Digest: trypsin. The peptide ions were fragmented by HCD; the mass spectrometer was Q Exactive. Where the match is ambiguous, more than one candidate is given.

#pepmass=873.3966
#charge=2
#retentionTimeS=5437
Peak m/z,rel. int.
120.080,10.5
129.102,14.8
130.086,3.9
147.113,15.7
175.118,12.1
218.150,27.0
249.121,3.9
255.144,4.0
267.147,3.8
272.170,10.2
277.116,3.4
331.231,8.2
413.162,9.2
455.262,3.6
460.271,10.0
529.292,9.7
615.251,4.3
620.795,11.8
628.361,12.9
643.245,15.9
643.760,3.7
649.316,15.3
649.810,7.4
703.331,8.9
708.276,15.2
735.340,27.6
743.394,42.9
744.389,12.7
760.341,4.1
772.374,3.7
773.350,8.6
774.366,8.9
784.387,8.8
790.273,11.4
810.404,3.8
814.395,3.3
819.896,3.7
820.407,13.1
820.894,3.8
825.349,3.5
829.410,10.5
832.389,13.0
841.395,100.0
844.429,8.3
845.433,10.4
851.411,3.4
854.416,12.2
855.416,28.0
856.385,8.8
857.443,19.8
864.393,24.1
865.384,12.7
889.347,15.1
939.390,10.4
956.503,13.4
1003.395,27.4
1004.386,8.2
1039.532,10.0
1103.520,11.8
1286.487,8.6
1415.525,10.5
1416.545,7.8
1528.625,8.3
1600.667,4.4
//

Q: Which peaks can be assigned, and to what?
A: {"y1 +K": 147.113, "y2 +A": 218.150, "y3 +I": 331.231, "y4 +E": 460.271, "y7 +PGE": 743.394, "y8 +N": 857.443, "y9 +V": 956.503, "y10 +M(+15.99)": 1103.520, "y11++ +H": 620.795, "y12++ +G": 649.316, "y14++ +GD": 735.340, "b2 +FE": 277.116, "b6": 643.245, "b7 +M(+15.99)": 790.273, "b8 +V": 889.347, "b9 +N": 1003.395, "b12 +PGE": 1286.487, "b12++": 643.760, "b13++ +E": 708.276, "b14 +I": 1528.625, "y1-H2O": 129.102, "y1-NH3": 130.086, "y10-CH4SO": 1039.532, "y14-CH4SO++": 703.331, "b8-CH4SO": 825.349, "b9-CH4SO": 939.390, "a2": 249.121, "a6": 615.251, "precursor-CH4SO++": 841.395, "precursor-H2O++": 864.393, "internal PGEE": 413.162, "immonium F": 120.080}

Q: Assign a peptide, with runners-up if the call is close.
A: FEGDGHM(+15.99)VNPGEEIAK (99%)